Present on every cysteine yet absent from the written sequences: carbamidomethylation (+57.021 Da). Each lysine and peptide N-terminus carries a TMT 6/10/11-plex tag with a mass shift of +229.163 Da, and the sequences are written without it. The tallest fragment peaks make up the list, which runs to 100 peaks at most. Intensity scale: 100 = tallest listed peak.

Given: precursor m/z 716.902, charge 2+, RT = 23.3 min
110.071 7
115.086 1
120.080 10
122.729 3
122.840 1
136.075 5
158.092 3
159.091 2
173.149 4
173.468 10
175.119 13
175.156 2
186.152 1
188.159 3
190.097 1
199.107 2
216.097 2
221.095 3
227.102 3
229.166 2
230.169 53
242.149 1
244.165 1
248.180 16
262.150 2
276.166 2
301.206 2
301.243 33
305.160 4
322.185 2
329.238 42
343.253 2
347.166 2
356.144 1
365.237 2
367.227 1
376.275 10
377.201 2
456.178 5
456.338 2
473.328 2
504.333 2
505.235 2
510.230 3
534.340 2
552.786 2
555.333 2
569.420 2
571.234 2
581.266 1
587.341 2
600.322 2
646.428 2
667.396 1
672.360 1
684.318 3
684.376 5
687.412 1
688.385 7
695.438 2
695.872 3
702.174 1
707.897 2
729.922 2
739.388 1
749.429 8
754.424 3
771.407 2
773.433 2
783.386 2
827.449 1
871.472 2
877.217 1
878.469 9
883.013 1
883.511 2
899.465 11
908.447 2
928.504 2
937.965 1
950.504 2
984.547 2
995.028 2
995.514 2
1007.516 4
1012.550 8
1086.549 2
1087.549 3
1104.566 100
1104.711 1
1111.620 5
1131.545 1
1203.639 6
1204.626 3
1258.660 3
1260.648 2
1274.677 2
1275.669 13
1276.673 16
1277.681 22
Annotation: y1 = 175.119, y2 = 322.185, y4 = 534.340, y6 = 749.429, y7 = 878.469, y8 = 1007.516, y9 = 1104.566, y9 2+ = 552.786, b1 = 329.238, b3 = 555.333, b4 = 684.376, b5 = 771.407, b6 = 899.465, b7 = 1012.550, b8 = 1111.620, y1-NH3 = 158.092, y2-NH3 = 305.160, y9-H2O = 1086.549, y9-NH3 = 1087.549, b7-NH3 = 995.514, a1 = 301.243, a6 = 871.472, precursor-H2O 2+ = 707.897, int(PE-CO) = 199.107, int(SQ) = 216.097, int(PE) = 227.102, int(QL) = 242.149, int(PEE) = 356.144, int(PEESQ) = 571.234, int(PEESQL) = 684.318, immonium F = 120.080, tag ion = 230.169
First choice: VPEESQLVFR [0.99]
Molecular formula: C62[13C]4H106N15[15N]O19
Bond coverage: 9 of 9
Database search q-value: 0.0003
Taxon: Chaetomium thermophilum
Order not shown by the fragments: none

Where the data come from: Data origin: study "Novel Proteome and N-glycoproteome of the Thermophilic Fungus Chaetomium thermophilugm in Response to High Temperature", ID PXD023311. Source species: Thermochaetoides thermophila. The sample: strain: CGMCC 3.17990; material: mycelium; medium: CCM medium; time: 3 days growth; temperature: 30, 50 and 55 °C mixed in one TMT set; fraction: 17. Cleavage enzyme: trypsin. Mass spectrometer Q Exactive Plus, fragmentation HCD.